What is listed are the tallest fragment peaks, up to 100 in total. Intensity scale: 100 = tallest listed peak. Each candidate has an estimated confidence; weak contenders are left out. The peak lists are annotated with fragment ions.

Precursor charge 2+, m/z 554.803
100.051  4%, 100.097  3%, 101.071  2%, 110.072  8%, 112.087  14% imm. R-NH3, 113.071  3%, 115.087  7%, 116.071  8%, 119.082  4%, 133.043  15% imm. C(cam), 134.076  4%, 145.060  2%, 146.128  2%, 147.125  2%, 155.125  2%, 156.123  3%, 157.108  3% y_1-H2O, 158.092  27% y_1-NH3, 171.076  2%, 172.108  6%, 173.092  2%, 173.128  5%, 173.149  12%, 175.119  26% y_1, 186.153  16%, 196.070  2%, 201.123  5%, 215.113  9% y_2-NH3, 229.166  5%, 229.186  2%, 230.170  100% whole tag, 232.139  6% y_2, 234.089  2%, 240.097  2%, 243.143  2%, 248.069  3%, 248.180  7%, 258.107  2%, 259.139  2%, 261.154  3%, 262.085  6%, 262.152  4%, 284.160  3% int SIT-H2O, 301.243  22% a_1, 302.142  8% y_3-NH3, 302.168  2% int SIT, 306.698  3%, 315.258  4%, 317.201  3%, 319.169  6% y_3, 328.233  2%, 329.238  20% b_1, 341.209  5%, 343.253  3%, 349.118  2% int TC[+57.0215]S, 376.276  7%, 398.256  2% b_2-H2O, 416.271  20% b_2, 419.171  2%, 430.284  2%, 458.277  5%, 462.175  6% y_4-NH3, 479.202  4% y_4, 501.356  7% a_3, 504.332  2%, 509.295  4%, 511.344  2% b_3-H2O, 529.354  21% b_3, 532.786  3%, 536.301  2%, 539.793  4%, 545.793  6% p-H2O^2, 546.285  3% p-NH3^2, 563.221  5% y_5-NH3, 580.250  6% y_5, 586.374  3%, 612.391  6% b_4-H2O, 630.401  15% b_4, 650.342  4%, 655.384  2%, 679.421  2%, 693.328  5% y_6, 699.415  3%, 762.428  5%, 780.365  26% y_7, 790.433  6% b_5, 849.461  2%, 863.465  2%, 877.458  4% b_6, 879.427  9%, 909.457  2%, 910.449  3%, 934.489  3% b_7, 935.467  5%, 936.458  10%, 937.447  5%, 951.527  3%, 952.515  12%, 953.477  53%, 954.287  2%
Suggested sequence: [+229.1629]-VSITC[+57.0215]SGR (0.99)
Modified residues: a TMT 6/10/11-plex tag on the N-terminus and carbamidomethylation on C5
Monoisotopic mass: 1107.5909 Da
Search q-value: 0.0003
From protein: Ig lamda chain variable region (A0A6B9SE81)
Location: 20-27
Order taken from the database: none

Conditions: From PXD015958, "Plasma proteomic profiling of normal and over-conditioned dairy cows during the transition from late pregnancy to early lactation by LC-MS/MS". The specimen is from Bos taurus. Sample details: strain: Holstein; material: blood plasma. The protease used was trypsin. Measurements were performed with Q Exactive Plus as the instrument.